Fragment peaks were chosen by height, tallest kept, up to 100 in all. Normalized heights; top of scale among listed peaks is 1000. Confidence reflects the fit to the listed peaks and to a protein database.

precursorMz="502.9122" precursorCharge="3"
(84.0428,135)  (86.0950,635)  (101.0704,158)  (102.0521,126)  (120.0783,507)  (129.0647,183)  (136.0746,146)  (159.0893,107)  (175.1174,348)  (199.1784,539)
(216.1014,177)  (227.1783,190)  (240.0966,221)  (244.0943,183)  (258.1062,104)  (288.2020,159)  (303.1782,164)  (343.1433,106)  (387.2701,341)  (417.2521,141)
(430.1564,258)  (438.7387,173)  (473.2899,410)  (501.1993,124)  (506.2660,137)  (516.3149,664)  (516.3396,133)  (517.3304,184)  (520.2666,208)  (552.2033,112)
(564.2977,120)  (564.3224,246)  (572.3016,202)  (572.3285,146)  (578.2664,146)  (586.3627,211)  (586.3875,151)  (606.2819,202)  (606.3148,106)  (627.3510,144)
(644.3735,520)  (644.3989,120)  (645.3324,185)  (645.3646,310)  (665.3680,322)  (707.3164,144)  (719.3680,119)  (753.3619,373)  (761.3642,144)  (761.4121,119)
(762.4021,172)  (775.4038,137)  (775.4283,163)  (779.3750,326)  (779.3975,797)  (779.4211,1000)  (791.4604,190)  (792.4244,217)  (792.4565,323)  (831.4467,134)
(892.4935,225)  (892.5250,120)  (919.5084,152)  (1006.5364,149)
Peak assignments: y(1) +R = 175.1174, y(2) +I = 288.2020, y(3) +V = 387.2701, y(4) +E = 516.3149, y(5) +Q = 644.3735, y(7) +QF = 919.5084, y(8) +S = 1006.5364, b(2) +(ac)-SQ = 258.1062, b(4) +DG = 430.1564, b(5) +A = 501.1993, y(5)-NH3 = 627.3510, b(2)-H2O = 240.0966, DGA internal = 244.0943, imm L/I = 86.0950, imm Q = 101.0704, imm F = 120.0783
Candidates, best first:
- (ac)-SQDGASQFQEVIR 0.99
Mods: acetylation on the N-terminus
Calculated mass: 1505.7110 Da
Neutral mass: 1505.715 Da
Stretches of unproven order: S1-Q2, D3-G4, Q7-F8

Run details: Origin (species): Homo sapiens. Conditions of this sample: material: induced pluripotent stem cells; strain: 32R1-P32. Proteins were proteolysed with trypsin. Analysis was carried out on TripleTOF 5600.